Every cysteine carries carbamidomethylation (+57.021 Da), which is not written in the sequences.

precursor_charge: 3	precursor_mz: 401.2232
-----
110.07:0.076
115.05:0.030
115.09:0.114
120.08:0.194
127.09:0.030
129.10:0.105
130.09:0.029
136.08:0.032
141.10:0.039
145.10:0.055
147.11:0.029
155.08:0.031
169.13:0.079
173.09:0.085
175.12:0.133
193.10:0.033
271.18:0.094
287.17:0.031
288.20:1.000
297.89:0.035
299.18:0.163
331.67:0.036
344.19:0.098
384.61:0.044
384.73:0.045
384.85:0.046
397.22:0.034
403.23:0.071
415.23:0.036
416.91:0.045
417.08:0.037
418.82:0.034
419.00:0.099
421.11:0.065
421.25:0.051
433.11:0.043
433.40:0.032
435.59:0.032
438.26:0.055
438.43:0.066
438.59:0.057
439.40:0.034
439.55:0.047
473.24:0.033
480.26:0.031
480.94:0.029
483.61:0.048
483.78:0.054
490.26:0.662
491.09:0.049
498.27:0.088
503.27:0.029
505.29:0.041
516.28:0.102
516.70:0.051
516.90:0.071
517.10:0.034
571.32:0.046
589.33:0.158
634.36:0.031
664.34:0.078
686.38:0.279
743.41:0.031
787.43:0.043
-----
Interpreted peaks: y1 175.12, y2 288.20, y3 403.23, y4 490.26, y5 589.33, y6 686.38, y7 787.43, b2 173.09, b3 415.23, b4 516.28, y5-H2O 571.32, b2-H2O 155.08, b3-H2O 397.22, b4-H2O 498.27, a2 145.10, int(TK(gg)) 344.19
ID: ATK(gg)TPVSDLR - firm, 99%
PTMs: a diglycine remnant of ubiquitin on K3
Formula: C50H88N16O18
Monoisotopic mass: 1200.6462 Da
Precursor error: +1.3 ppm
Explained intensity: 53%
Cleavages seen: 8 of 9
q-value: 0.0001
From protein: Titin (Ttn, A2ASS6)
Location: 22410-22419
Taxon: Mus musculus
Residues whose order the peaks leave open: A1-T2

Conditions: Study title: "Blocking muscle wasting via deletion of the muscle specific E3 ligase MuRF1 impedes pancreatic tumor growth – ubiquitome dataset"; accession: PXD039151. The sample was obtained from Mus musculus. Protein digestion was performed with trypsin. The instrument in this experiment was Orbitrap Fusion Lumos; ions were fragmented by HCD.